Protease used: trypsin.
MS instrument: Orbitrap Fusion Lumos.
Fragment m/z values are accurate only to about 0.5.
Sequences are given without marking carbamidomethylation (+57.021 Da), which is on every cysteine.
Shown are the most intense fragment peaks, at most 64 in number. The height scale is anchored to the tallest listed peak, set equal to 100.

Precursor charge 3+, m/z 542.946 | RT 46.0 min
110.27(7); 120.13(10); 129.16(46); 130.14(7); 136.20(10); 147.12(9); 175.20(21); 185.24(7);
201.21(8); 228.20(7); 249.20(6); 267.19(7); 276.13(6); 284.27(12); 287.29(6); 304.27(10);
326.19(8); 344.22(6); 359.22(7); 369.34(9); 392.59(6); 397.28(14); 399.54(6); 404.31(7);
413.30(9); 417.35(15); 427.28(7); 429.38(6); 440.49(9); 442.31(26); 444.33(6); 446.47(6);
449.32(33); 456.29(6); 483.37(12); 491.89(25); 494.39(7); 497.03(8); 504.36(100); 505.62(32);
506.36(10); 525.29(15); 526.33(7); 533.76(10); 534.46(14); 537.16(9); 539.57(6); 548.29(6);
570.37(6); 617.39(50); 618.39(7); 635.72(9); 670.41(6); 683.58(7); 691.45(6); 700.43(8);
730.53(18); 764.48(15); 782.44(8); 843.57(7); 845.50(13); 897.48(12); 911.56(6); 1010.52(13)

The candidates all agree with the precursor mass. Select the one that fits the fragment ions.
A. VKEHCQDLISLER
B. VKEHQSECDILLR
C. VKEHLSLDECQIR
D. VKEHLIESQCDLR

Candidate A. b and y ions matched: 17 for A, 8 for B, 10 for C and 9 for D.

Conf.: 99%
Interpreted peaks:
504.36: y4
617.39: y5
449.32: b7^2
505.62: b8^2
442.31: b11^3
175.20: y1
730.53: y6
764.48: y12^2
417.35: y3
845.50: y7
1010.52: b8
897.48: b7
304.27: y2
440.49: b7-H2O^2
635.72: y10^2
537.16: precursor-H2O^3
782.44: b6
497.03: b8-H2O^2
700.43: y11^2
110.27: immonium H
228.20: b2
618.39: y5+i
494.39: b4
691.45: y11-H2O^2
287.29: y2-NH3